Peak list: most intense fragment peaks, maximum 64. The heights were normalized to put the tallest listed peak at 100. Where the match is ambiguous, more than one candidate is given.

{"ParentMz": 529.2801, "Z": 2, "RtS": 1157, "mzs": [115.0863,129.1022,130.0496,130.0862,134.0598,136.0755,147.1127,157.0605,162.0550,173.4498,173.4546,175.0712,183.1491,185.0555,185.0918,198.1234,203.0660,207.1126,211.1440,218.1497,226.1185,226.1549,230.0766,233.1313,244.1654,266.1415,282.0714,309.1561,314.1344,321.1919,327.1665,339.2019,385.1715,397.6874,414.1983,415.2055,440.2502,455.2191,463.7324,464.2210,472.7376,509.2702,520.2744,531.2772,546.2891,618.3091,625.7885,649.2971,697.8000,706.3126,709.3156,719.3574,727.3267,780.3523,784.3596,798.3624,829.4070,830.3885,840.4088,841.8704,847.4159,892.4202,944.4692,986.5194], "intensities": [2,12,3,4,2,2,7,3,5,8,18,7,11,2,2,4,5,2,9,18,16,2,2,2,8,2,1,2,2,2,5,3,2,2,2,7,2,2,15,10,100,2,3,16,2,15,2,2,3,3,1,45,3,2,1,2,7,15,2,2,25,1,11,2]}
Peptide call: LPQTSPSEAK
Probability correct: 99%
PTMs: none
Monoisotopic mass: 1056.5451 Da
Precursor error: +0.5 ppm
Backbone bonds with an ion: 7 of 9
Organism: Sulfurospirillum multivorans
Observed mass: 1056.546 Da
Stretches of unproven order: P6-E8
Annotation: 129.1022 [y1-H2O] | 130.0862 [y1-NH3] | 147.1127 [y1] | 183.1491 [a2] | 185.0918 [internal-SP] | 198.1234 [internal-PQ-CO] | 211.1440 [b2] | 218.1497 [y2] | 226.1185 [internal-PQ] | 266.1415 [y5 2+] | 309.1561 [internal-PQT-H2O] | 314.1344 [internal-PSE] | 321.1919 [b3-H2O] | 327.1665 [internal-PQT] | 339.2019 [b3] | 385.1715 [internal-PSEA] | 414.1983 [internal-PQTS] | 415.2055 [y8-H2O 2+] | 440.2502 [b4] | 463.7324 [y9-H2O 2+] | 464.2210 [y9-NH3 2+] | 472.7376 [y9 2+] | 509.2702 [b5-H2O] | 520.2744 [prec-H2O 2+] | 531.2772 [y5] | 618.3091 [y6] | 719.3574 [y7] | 829.4070 [y8-H2O] | 830.3885 [y8-NH3] | 840.4088 [b8] | 847.4159 [y8] | 944.4692 [y9]

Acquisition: Organisms in this study: Sulfurospirillum multivorans and Sulfurospirillum cavolei NBRC 109482. Recorded for this sample: material: cells; extract: crude extract, short SDS gel cleanup. The protease used was trypsin. The instrument in this experiment was Orbitrap Fusion; ions were fragmented by HCD.